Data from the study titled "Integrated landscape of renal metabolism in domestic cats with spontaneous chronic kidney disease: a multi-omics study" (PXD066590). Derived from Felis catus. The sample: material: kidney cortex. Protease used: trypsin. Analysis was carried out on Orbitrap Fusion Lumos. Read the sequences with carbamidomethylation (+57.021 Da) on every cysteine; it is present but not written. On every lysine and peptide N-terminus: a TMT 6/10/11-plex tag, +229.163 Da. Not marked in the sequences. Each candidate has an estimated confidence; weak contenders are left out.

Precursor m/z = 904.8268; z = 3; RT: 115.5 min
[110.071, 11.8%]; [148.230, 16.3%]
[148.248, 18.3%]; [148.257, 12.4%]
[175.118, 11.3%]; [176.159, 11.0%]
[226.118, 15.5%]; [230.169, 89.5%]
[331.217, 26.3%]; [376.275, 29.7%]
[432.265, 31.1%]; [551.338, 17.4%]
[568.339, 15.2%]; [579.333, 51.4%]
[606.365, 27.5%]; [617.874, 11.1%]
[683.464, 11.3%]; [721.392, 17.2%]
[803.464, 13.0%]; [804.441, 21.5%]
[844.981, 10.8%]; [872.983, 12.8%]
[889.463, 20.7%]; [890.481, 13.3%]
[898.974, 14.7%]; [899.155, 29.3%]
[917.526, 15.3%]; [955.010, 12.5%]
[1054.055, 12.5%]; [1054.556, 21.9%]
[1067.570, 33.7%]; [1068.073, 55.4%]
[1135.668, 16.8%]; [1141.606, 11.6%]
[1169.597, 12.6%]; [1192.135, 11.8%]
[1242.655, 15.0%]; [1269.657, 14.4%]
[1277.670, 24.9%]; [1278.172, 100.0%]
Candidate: TTFPQLCQLCVGKDTEK
Probability correct: 99%
PTMs: only the fixed ones | Elemental formula: C110[13C]12H201N26[15N]3O35S2 | Precursor mass error: -0.3 ppm | Share of listed intensity explained: 62% | Protein: Serotransferrin (TF, A0ABI7XZV6) | Residues: 184-200 | Protein's organism: Felis catus | Neutral mass: 2711.459 Da | Residues whose order the peaks leave open: P4-Q5, C7-C10, G12-K13, T15-E16
Peak labels: int(PQ) 226.118, cleaved tag 230.169, b1 331.217, y1 376.275, b2 432.265, a3 551.338, y6++ 568.339, b3 579.333, y3 606.365, y7++ 617.874, y4 721.392, b5 804.441, y11-H2O++ 889.463, parent-NH3+++ 899.155, b6 917.526, y12++ 955.010, b14++ 1054.055, b14++ 13C 1054.556, y14++ 1067.570, y14++ 13C 1068.073, y6 1135.668